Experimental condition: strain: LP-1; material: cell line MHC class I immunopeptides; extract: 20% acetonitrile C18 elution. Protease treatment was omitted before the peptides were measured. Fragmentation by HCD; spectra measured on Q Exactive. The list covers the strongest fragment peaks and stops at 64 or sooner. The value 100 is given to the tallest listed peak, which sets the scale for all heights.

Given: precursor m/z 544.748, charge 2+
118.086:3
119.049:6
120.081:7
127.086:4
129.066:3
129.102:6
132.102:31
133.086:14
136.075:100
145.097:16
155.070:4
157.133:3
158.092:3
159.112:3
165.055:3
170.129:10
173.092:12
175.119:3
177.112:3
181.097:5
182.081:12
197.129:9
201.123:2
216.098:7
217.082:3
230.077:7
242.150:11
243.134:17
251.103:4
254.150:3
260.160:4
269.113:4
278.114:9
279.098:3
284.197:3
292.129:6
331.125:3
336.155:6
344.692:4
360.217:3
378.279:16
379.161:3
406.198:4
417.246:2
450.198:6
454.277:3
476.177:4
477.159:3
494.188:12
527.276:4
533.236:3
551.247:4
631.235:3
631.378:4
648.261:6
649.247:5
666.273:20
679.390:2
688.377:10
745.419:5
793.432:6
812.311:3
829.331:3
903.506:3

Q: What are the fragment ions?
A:
132.102 y1
260.160 y2
173.092 b2
336.155 b3
450.198 b4
551.247 b5
666.273 b6
829.331 b7
242.150 y2-H2O
243.134 y2-NH3
406.198 y3-NH3
533.236 b5-H2O
648.261 b6-H2O
649.247 b6-NH3
812.311 b7-NH3
145.097 a2
216.098 internal NT
217.082 internal TD
251.103 internal DY-CO
278.114 internal YN
279.098 internal DY
292.129 internal YQ
331.125 internal NTD
379.161 internal YNT
494.188 internal YNTD
136.075 imm Y

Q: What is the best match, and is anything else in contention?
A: TAYNTDYQL - 99%

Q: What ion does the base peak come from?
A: It is imm Y at m/z 136.075: the immonium ion of tyrosine.

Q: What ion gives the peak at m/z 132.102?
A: What appears at m/z 132.102 is y1, namely the last residue (L), charge 1+.